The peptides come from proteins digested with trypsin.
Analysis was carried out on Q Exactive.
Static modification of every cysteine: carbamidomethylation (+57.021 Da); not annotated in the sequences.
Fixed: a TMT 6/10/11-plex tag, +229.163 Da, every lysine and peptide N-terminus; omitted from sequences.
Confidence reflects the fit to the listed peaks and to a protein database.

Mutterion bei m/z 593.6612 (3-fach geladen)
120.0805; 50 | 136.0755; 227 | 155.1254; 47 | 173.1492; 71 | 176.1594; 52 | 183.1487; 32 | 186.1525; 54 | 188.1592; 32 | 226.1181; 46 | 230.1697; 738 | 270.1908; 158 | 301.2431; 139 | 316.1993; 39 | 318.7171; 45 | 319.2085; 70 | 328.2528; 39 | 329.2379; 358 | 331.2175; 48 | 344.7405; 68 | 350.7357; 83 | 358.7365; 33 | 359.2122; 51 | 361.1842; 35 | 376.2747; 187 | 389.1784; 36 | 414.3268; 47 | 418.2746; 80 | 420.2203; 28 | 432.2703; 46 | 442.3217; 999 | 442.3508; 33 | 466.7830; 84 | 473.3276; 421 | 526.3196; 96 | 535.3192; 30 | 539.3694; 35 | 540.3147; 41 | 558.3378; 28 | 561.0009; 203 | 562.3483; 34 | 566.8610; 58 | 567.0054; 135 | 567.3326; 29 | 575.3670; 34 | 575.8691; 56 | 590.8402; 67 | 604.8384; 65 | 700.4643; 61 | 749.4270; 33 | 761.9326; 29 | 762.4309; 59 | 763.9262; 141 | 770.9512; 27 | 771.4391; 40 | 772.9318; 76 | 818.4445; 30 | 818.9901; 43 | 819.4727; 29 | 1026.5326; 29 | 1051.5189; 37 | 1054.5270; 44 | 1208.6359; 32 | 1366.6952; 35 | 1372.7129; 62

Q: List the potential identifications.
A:
1) EKFS(ph)FEPK 0.99

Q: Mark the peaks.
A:
120.0805 → imm(F)
230.1697 → cleaved tag
331.2175 → a1
358.7365 → b2++
359.2122 → b1
376.2747 → y1
432.2703 → b3++
466.7830 → b4-H3PO4++
473.3276 → y2
540.3147 → b5-H3PO4++
561.0009 → precursor-H3PO4+++
604.8384 → b6-H3PO4++
749.4270 → y4

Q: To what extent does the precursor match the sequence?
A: m/z calculated: 593.6614. Resulting error: -0.4 ppm.